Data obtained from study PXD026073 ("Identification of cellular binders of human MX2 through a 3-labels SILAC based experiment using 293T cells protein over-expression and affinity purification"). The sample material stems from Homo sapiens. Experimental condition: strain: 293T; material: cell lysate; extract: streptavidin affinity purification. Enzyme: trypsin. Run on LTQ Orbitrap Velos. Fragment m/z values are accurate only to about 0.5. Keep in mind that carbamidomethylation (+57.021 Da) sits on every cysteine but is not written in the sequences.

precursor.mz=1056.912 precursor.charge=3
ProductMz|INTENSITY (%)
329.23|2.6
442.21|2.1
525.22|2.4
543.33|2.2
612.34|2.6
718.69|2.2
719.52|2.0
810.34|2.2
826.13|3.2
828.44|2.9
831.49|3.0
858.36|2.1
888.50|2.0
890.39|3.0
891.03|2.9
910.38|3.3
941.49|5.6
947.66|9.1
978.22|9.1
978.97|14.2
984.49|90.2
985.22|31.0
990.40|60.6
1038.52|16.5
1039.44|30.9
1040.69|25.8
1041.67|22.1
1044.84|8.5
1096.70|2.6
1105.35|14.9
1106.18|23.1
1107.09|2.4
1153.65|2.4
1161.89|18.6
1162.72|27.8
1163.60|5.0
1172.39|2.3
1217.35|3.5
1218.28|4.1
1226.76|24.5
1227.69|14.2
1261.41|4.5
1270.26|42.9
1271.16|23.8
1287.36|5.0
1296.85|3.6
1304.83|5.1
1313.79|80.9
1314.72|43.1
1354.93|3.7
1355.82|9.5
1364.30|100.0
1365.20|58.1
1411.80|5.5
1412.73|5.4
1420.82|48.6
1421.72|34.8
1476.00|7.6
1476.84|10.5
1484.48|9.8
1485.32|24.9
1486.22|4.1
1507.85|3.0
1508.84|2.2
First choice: TVQLTSSELESTLETLK(+8.01)AENQPIR(+10.01)DVLK(+8.01) (0.99)
Modified residues: a heavy SILAC label on K17, a heavy SILAC label on R24 and a heavy SILAC label on K28
Formula: C117[13C]18H232N28[15N]8O49
Calculated monoisotopic mass: 3167.7136 Da
Backbone bonds with an ion: 11 of 27
Protein match: Leucine-rich PPR motif-containing protein, mitochondrial (LRPPRC, P42704)
Location: 656-683
Taxon: Homo sapiens
Precursor neutral mass: 3167.714 Da
Peak identities: {"826.13": "y14^2+", "1105.35": "y19^2+", "1161.89": "y20^2+", "1226.76": "y21^2+", "1270.26": "y22^2+", "1313.79": "y23^2+", "1364.30": "y24^2+", "1420.82": "y25^2+", "990.40": "y26^3+", "329.23": "b3", "442.21": "b4", "543.33": "b5", "810.34": "b15^2+", "1507.85": "b27^2+", "1096.70": "y19-H2O^2+", "1304.83": "y23-H2O^2+", "1411.80": "y25-H2O^2+", "525.22": "b5-H2O", "612.34": "b6-H2O", "828.44": "b8-H2O", "941.49": "b9-H2O"}